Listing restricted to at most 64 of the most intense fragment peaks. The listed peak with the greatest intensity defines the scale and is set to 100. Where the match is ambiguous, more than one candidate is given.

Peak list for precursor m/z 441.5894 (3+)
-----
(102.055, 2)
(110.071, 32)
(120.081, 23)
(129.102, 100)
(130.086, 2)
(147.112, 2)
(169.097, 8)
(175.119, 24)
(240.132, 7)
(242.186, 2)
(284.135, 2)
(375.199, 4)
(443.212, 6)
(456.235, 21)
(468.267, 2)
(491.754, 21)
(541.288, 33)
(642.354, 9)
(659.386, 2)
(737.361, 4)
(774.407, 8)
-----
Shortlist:
1. LKVAHDALKGDR	almost certain, 99%
Modified residues: none | Cleavages seen: 6 of 11 | Source protein: DNA polymerase III subunit alpha (dnaEA, Q88MG5) | Position in protein: 1101-1112 | Observed mass: 1321.746 Da
Assigned peaks:
-----
(102.055, 2) = unassigned
(110.071, 32) = imm(H)
(120.081, 23) = unassigned
(129.102, 100) = unassigned
(130.086, 2) = unassigned
(147.112, 2) = unassigned
(169.097, 8) = unassigned
(175.119, 24) = y1
(240.132, 7) = unassigned
(242.186, 2) = b2
(284.135, 2) = unassigned
(375.199, 4) = unassigned
(443.212, 6) = unassigned
(456.235, 21) = y8++
(468.267, 2) = unassigned
(491.754, 21) = y9++
(541.288, 33) = y10++
(642.354, 9) = y6-NH3
(659.386, 2) = y6
(737.361, 4) = unassigned
(774.407, 8) = y7
-----

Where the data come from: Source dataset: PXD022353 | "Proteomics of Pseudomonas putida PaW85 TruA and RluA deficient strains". The sample was obtained from Pseudomonas putida KT2440. Conditions of this sample: strain: PaW85 (KT2440 isogenic); material: whole cells; genotype: wild type; medium: M9 glucose + casamino acids; time: mid-log phase. Proteins were proteolysed with trypsin. Spectra were acquired on LTQ Orbitrap XL.